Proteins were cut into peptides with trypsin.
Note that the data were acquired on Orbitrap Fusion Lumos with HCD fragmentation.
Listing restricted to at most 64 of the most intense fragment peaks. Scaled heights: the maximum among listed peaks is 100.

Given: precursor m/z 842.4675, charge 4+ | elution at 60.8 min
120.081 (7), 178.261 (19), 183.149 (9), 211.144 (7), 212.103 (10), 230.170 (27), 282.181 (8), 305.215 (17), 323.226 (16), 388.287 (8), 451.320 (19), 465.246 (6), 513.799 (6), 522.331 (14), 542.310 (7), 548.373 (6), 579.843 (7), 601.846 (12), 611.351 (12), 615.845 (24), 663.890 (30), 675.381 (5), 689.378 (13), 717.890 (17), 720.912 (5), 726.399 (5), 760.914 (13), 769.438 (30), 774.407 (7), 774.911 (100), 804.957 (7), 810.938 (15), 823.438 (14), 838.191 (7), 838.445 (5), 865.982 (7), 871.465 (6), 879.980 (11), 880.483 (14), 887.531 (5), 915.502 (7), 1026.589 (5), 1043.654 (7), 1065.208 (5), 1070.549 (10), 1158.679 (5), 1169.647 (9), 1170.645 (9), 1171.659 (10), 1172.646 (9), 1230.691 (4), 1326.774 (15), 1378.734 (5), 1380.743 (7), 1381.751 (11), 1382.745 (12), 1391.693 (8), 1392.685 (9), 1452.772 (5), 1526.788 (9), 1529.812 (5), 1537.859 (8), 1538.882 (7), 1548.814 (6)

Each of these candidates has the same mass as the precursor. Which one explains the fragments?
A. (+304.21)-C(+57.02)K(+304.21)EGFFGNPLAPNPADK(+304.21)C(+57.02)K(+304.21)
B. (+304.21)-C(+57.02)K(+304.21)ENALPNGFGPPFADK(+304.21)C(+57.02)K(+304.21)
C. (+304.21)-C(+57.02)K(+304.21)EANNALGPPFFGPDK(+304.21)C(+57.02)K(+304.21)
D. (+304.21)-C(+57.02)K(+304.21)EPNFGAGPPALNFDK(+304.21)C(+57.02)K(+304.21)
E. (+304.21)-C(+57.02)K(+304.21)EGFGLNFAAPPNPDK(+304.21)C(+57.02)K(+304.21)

Answer A: (+304.21)-C(+57.02)K(+304.21)EGFFGNPLAPNPADK(+304.21)C(+57.02)K(+304.21). Count the b and y ions that match: 25 for A, 10 for B, 10 for C, 10 for D and 13 for E.

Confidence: 99%
Assigned peaks: b8++ (774.911) | y6++ (663.890) | y8++ (769.438) | b5++ (615.845) | y1 (451.320) | b7++ (717.890) | whole tag (305.215) | y6 (1326.774) | b10++ iso1 (880.483) | y3++ (522.331) | b9++ (823.438) | b6++ (689.378) | y2 (611.351) | b10++ (879.980) | int. NP (212.103) | int. PL-CO (183.149) | y8 (1537.859) | int. PLA (282.181) | int. PL (211.144) | y9++ (804.957) | y3 (1043.654) | y4++ (579.843) | b11++ (915.502) | b4++ (542.310) | imm F (120.081) | b3++ (513.799) | b10-NH3++ (871.465) | b1 (465.246) | b8 (1548.814) | b3 (1026.589) | y4 (1158.679) | y7++ (720.912) | b5 (1230.691)